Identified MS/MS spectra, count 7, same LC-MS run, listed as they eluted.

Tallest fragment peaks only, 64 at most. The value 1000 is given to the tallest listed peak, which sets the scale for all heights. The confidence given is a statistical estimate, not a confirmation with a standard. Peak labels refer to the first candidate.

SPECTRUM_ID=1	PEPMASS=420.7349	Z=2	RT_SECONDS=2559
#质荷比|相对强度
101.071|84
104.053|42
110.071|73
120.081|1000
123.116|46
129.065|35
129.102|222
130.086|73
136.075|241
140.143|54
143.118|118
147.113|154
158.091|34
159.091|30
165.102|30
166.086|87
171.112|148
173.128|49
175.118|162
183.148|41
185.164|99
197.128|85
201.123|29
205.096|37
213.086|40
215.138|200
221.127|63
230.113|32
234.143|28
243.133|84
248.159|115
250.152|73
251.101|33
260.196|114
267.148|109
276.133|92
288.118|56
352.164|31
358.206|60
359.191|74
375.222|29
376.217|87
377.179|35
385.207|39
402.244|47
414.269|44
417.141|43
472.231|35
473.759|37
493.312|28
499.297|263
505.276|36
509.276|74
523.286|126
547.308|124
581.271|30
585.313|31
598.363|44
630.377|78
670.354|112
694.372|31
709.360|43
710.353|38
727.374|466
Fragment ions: 147.113 y1 +K | 248.159 y2 +T | 376.217 y3 +Q | 523.286 y4 +F | 670.354 y5 +F | 727.374 y6 +G | 171.112 b2 +IG | 129.102 y1-H2O | 130.086 y1-NH3 | 358.206 y3-H2O | 359.191 y3-NH3 | 505.276 y4-H2O | 709.360 y6-H2O | 710.353 y6-NH3 | 143.118 a2 | 205.096 GF internal | 230.113 QT internal | 276.133 FQ internal | 352.164 GFF internal | 377.179 FQT internal | 101.071 Q immonium | 120.081 F immonium
Peptide call: IGFFQTK - high, 99%
Calculated mass: 839.4541 Da
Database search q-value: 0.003

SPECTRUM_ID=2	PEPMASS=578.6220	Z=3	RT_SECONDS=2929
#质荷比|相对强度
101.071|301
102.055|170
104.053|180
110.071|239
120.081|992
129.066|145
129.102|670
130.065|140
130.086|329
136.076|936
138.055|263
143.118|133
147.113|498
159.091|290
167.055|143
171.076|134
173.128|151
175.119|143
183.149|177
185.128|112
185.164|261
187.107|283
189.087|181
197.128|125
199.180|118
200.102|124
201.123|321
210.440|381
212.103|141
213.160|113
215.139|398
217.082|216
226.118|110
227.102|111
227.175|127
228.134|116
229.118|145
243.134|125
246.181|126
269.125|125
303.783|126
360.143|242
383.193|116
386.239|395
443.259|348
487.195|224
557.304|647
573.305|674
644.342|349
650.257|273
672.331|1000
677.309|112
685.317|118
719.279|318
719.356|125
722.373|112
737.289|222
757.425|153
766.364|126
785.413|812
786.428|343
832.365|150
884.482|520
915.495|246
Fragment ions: 147.113 y1 +K | 386.239 y4 +PAA | 443.259 y5 +G | 557.304 y6 +N | 672.331 y7 +D | 785.413 y8 +L | 884.482 y9 +V | 487.195 b5 | 650.257 b6 +Y | 737.289 b7 +S | 129.102 y1-H2O | 130.086 y1-NH3 | 201.123 y2-NH3 | 212.103 b3-CH4SO | 719.279 b7-H2O | 832.365 b8-H2O | 185.164 IV-CO internal | 213.160 IV internal | 226.118 GPA internal | 229.118 LD internal | 269.125 GPN internal | 104.053 M immonium | 136.076 Y immonium
Peptide call: AM[+15.9949]GPNYSIVLDNGPAAK - high, 99%
Calculated mass: 1732.8454 Da
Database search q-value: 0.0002

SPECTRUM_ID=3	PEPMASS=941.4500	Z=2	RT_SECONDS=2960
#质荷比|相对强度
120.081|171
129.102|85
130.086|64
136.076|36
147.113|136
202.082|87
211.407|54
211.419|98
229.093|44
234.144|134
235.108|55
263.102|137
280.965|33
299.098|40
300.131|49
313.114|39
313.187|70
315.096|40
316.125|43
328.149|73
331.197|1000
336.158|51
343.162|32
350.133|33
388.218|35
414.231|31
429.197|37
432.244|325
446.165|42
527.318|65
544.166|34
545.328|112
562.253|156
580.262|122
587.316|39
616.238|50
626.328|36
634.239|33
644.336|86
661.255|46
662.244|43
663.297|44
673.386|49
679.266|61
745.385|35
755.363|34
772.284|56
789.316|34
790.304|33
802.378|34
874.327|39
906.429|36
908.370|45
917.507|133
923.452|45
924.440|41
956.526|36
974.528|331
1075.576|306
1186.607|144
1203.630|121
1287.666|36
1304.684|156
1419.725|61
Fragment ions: 147.113 y1 +K | 234.144 y2 +S | 331.197 y3 +P | 432.244 y4 +T | 545.328 y5 +L | 673.386 y6 +Q | 917.507 y8 +PF | 974.528 y9 +G | 1075.576 y10 +T | 1203.630 y11 +Q | 1304.684 y12 +T | 263.102 b2 +FD | 350.133 b3 +S | 679.266 b6 +NNT | 908.370 b8 +QT | 129.102 y1-H2O | 130.086 y1-NH3 | 313.187 y3-H2O | 414.231 y4-H2O | 527.318 y5-H2O | 956.526 y9-H2O | 1186.607 y11-NH3 | 1287.666 y12-NH3 | 644.336 y12-NH3²⁺ | 446.165 b4-H2O | 661.255 b6-H2O | 662.244 b6-NH3 | 789.316 b7-H2O | 790.304 b7-NH3 | 235.108 a2 | 202.082 SN internal | 229.093 NN internal | 316.125 SNN internal | 587.316 PFQLT internal | 120.081 F immonium
Peptide call: FDSNNTQTGPFQLTPSK - high, 99%
Calculated mass: 1880.8905 Da
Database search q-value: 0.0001

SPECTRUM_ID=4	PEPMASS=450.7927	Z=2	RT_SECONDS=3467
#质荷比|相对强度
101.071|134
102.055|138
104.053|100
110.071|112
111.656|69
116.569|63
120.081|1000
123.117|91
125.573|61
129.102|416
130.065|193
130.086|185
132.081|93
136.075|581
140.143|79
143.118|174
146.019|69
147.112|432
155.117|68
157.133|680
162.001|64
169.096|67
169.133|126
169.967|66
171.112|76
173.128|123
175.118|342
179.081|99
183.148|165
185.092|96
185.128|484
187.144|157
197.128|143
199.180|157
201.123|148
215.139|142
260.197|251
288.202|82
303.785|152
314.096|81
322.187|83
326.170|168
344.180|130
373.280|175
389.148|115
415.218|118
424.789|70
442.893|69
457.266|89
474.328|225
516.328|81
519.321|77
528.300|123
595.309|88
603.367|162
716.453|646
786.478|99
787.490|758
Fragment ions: 147.112 y1 +K | 260.197 y2 +L | 373.280 y3 +L | 474.328 y4 +T | 603.367 y5 +E | 716.453 y6 +L | 787.490 y7 +A | 185.128 b2 +IA | 528.300 b5 +LET | 129.102 y1-H2O | 130.086 y1-NH3 | 157.133 a2 | 326.170 LET-H2O internal | 344.180 LET internal | 415.218 ALET internal | 457.266 LETL internal | 102.055 E immonium
Peptide call: IALETLLK - high, 99%
Calculated mass: 899.5692 Da
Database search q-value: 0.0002

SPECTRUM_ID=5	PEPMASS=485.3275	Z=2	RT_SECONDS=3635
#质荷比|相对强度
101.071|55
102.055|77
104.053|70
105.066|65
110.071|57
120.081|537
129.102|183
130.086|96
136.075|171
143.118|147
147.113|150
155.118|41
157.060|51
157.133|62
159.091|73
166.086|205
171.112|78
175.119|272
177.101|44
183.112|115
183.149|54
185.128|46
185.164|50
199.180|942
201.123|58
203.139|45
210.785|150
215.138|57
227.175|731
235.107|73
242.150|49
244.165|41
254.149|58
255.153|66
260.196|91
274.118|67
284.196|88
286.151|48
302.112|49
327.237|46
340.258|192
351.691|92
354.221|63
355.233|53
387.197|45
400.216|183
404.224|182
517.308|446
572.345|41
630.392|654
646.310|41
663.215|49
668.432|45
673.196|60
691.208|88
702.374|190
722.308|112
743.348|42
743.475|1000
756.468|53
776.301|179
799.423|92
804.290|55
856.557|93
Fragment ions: 175.119 y1 +R | 404.224 y3 +TQ | 517.308 y4 +L | 630.392 y5 +L | 743.475 y6 +L | 856.557 y7 +L | 227.175 b2 +LL | 340.258 b3 +L | 286.151 y2-NH3 | 387.197 y3-NH3 | 199.180 a2 | 215.138 LT internal | 101.071 Q immonium
Peptide call: LLLLLTQR - high, 99%
Calculated mass: 968.6383 Da
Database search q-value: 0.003

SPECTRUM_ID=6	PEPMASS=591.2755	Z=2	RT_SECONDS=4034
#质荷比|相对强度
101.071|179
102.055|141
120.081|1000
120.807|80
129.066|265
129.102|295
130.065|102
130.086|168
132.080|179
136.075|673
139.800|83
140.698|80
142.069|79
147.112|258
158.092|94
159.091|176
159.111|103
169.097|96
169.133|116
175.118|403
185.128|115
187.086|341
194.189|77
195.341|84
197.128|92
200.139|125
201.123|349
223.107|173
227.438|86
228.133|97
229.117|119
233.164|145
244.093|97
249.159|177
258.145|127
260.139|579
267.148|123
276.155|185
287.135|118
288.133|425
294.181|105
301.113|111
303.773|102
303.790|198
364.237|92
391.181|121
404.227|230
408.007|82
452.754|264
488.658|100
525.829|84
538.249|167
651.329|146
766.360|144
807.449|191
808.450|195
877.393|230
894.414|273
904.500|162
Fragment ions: 147.112 y1 +K | 276.155 y2 +E | 391.181 y3 +D | 538.249 y4 +F | 651.329 y5 +I | 766.360 y6 +D | 894.414 y7 +Q | 288.133 b2 +TW | 129.102 y1-H2O | 130.086 y1-NH3 | 258.145 y2-H2O | 877.393 y7-NH3 | 260.139 a2 | 101.071 Q immonium | 102.055 E immonium | 120.081 F immonium | 159.091 W immonium
Peptide call: TWQDIFDEK - high, 99%
Calculated mass: 1180.5401 Da
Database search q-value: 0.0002

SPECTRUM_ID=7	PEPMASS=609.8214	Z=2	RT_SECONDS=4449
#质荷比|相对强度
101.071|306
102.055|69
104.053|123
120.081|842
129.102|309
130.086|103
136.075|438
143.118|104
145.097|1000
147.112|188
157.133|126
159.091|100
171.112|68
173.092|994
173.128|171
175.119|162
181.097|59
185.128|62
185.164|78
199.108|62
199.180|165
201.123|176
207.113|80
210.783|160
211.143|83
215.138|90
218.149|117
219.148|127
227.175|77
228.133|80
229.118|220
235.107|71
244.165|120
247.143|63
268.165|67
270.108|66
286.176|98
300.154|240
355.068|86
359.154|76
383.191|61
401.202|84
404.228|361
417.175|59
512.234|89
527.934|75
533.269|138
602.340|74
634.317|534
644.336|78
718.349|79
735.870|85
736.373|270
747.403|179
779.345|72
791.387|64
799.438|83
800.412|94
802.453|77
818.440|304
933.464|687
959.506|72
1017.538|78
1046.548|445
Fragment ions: 147.112 y1 +K | 218.149 y2 +A | 404.228 y3 +W | 533.269 y4 +E | 634.317 y5 +T | 747.403 y6 +I | 818.440 y7 +A | 933.464 y8 +D | 1046.548 y9 +L | 173.092 b2 +TA | 286.176 b3 +L | 401.202 b4 +D | 129.102 y1-H2O | 130.086 y1-NH3 | 201.123 y2-NH3 | 268.165 b3-H2O | 383.191 b4-H2O | 145.097 a2 | 157.133 AL-CO internal | 185.128 AL internal | 215.138 IT internal | 229.118 LD internal | 300.154 ALD internal | 417.175 TEW internal | 102.055 E immonium | 159.091 W immonium
Peptide call: TALDAITEWAK - high, 99%
Calculated mass: 1217.6292 Da
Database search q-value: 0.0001

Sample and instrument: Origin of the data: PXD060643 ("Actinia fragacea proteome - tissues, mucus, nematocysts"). Species sampled: Actinia fragacea. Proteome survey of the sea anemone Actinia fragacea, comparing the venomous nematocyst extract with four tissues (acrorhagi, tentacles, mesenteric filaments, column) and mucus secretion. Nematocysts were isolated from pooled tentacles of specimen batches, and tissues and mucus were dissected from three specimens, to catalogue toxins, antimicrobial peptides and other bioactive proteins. Recorded for this sample: material: nematocysts; extract: SDT buffer protein extract, trypsin digest. Cleaved with trypsin. Spectra from Q Exactive HF.